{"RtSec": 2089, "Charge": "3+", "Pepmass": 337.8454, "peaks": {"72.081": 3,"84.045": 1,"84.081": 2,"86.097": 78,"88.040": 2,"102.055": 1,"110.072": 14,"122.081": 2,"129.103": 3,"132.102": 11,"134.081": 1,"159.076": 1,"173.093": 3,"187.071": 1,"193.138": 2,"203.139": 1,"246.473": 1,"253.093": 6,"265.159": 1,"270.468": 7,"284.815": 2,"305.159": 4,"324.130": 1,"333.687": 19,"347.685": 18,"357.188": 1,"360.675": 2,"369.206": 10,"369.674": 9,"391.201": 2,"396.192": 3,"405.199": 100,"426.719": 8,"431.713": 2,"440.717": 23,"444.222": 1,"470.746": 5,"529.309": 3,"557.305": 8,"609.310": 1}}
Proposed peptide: AERSLHDAL - 0.50; alternatively AERSIHDAL - 0.50
Leucine and isoleucine cannot be told apart here.
Precursor neutral mass: 1010.514 Da
Marked peaks, assuming the first: 84.045: immonium E-H2O, 86.097: immonium L/I, 88.040: immonium D, 102.055: immonium E, 110.072: immonium H, 132.102: y1, 159.076: int(DA-CO), 173.093: a2, 187.071: int(DA), 203.139: y2, 253.093: int(HD), 324.130: int(HDA), 347.685: b6²⁺, 357.188: b3, 396.192: b7-H2O²⁺, 405.199: b7²⁺, 431.713: b8-H2O²⁺, 440.717: b8²⁺, 444.222: b4, 470.746: y8²⁺, 529.309: a5, 557.305: b5

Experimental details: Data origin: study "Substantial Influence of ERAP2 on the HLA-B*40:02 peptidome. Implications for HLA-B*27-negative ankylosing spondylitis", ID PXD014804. The sample was taken from Homo sapiens. The sample: strain: HMy2.C1R transfected with HLA-B*40:02; material: B lymphoblastoid cells; extract: HLA class I-bound peptides (W6/32 immunoaffinity, acid elution). The experiment did not involve protease digestion of the sample. Acquisition details: instrument Q Exactive, fragmentation HCD.